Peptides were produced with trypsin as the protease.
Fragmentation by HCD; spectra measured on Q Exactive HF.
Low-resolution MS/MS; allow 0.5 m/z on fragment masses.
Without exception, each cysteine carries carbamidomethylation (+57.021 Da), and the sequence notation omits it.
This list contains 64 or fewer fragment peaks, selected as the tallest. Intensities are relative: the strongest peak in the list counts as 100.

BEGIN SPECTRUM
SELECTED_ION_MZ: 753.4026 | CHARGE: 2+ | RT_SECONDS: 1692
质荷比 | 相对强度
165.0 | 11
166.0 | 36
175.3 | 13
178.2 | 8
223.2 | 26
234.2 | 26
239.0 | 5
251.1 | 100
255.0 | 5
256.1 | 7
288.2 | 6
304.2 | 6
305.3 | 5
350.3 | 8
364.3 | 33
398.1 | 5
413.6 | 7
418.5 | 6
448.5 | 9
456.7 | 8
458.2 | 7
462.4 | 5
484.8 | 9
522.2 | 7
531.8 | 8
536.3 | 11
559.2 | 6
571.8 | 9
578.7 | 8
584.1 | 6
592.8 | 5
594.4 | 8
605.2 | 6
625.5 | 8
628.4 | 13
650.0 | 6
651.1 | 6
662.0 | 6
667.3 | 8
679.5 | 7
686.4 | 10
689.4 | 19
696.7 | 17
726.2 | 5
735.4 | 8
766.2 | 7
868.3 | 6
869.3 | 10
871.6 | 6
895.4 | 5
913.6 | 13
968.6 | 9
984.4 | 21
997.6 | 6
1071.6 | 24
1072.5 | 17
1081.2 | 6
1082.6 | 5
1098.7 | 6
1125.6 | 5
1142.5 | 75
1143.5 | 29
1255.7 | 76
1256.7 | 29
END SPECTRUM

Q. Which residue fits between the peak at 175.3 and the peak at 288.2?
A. Delta = 112.9; match: leucine or isoleucine (L/I) (residue mass 113.1).

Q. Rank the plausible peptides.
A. IHLASACGHTAVLR - 99%

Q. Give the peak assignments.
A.
y1: 175.3
a2: 223.2
b2: 251.1
y2: 288.2
b3: 364.3
y8-H2O(2+): 448.5
y4: 458.2
b5: 522.2
y10(2+): 536.3
y5: 559.2
y11(2+): 571.8
y12(2+): 628.4
y6-NH3: 679.5
y6 or y13(2+): 696.7
b7-H2O or y7-H2O: 735.4
y8-H2O: 895.4
y8: 913.6
y9: 984.4
y10: 1071.6
y10 13C: 1072.5
y11-NH3: 1125.6
y11: 1142.5
y11 13C: 1143.5
y12: 1255.7
y12 13C: 1256.7